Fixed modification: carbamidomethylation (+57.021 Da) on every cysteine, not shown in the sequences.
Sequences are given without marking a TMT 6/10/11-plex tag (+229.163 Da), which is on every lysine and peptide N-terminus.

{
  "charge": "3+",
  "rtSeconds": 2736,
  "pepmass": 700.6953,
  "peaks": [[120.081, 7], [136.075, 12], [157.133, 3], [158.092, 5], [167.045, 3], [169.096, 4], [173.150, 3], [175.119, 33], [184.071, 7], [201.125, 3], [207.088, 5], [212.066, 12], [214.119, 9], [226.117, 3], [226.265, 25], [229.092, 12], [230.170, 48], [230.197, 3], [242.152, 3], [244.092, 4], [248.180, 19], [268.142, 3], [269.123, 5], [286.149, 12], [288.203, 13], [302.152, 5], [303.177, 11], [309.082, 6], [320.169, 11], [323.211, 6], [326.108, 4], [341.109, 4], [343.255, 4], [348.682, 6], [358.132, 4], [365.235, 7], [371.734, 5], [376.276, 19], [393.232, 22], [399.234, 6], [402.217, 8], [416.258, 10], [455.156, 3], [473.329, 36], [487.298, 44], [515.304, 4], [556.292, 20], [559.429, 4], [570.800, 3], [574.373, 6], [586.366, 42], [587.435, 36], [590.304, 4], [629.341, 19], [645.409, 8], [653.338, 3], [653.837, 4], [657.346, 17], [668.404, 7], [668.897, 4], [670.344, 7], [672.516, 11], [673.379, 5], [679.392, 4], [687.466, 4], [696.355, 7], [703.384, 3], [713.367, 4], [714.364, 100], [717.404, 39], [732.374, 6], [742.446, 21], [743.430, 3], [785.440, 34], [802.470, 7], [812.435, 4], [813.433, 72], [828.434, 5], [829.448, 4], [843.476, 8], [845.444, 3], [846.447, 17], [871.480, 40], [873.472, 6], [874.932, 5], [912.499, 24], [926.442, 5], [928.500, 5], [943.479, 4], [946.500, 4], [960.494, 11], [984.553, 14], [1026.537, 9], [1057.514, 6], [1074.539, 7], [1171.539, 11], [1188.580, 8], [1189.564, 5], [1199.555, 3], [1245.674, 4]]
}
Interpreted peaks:
136.075: Imm-Y
158.092: y1-NH3+
175.119: y1+
214.119: internal VN
229.092: internal NN
230.170: intact tag
244.092: internal NE
286.149: y2-NH3+
302.152: internal MVA
303.177: y2+
358.132: internal NNE
365.235: a1+
393.232: b1+
399.234: y3-NH3+
416.258: y3+
487.298: y4+
556.292: b2+
586.366: y5+
629.341: a3+
657.346: b3+
696.355: b4-H2O+
713.367: y13-H2O++
714.364: b4+
717.404: y6+
785.440: a5+
813.433: b5+
828.434: y7-H2O+
846.447: y7+
912.499: b6+
960.494: y8+
1026.537: b7+
1057.514: y9-NH3+
1074.539: y9+
1171.539: y10-NH3+
1188.580: y10+
Top hit: YYTGVVNNNEMVALQR (prob. 99%)
Chemical formula: C89[13C]4H147N24[15N]O28S
Mass error: -1.5 ppm
Explained intensity: 58%
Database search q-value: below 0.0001
Taxon: Homo sapiens
Order not shown by the fragments: none

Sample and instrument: Organism(s): Homo sapiens. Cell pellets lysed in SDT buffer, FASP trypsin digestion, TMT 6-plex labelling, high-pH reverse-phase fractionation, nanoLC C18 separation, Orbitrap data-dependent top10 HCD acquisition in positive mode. Sample conditions: strain: SaOS-2; material: osteosarcoma cells; tmt mix: MST4 overexpression and empty vector control, three replicates each. The protease here was trypsin. MS/MS on Orbitrap Fusion, fragmentation by HCD.